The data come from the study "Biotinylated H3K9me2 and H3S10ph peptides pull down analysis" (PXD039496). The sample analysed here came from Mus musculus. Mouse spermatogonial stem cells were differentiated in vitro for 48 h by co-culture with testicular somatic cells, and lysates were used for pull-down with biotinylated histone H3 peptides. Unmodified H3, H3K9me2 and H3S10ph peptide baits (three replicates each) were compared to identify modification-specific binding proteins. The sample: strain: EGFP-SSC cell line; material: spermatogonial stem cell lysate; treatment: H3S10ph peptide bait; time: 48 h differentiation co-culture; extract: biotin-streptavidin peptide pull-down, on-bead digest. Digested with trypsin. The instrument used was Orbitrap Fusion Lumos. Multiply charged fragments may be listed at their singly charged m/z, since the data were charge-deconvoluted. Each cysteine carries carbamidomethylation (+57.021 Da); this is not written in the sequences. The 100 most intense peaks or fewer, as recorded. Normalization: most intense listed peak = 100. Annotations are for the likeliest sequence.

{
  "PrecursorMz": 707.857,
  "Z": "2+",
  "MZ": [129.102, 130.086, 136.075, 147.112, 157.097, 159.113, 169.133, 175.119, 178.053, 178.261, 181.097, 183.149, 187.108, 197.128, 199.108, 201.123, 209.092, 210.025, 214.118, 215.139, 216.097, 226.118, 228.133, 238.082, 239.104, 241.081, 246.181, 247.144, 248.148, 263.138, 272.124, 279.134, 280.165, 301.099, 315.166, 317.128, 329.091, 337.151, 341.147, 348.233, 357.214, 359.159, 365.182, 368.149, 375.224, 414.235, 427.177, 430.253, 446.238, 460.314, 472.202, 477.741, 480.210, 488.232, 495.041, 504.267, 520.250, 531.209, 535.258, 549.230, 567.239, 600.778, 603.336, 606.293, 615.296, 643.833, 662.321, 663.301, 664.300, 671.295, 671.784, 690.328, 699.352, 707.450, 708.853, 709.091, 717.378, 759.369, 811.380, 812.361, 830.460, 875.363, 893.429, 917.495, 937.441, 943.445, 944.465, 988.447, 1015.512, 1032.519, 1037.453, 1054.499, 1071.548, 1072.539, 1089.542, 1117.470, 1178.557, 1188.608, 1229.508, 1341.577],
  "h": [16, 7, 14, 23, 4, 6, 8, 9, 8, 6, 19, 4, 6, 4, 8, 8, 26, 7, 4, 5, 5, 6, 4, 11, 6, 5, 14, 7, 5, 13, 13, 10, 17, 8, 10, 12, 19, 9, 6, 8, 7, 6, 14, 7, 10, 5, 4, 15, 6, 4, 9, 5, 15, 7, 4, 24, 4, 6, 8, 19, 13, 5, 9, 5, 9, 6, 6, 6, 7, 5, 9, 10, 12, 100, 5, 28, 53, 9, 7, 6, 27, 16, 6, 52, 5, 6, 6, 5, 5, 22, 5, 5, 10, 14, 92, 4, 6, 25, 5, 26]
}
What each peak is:
- y1, 147.112
- y2, 246.181
- y3, 375.224
- y4, 504.267
- y5, 603.336
- y6, 717.378
- y7, 830.460
- y8, 917.495
- y9, 1032.519
- y10, 1089.542
- y11, 1188.608
- y1-18, 129.102
- y1-17, 130.086
- y3-18, 357.214
- b2-18, 209.092
- b4-18, 365.182
- b5-18, 480.210
- b6-18, 567.239
- b9-18, 893.429
- a2, 199.108
- parent-17^2, 699.352
- int VG, 157.097
- int PV-28, 169.133
- int PV, 197.128
- int SI, 201.123
- int NV, 214.118
- int IN, 228.133
- int VGD, 272.124
- int SIN, 315.166
- int SINV, 414.235
- int NVEE, 472.202
Potential peptides:
1. EPVGDSINVEEVK - near certain
Share of listed intensity explained: 45%
Backbone bonds with an ion: 11 of 12
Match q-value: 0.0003
Protein: Proliferation marker protein Ki-67 (Mki67, E9PVX6)
Residues: 2695-2707
Measured neutral mass: 1413.699 Da
Residues whose order the peaks leave open: E1-P2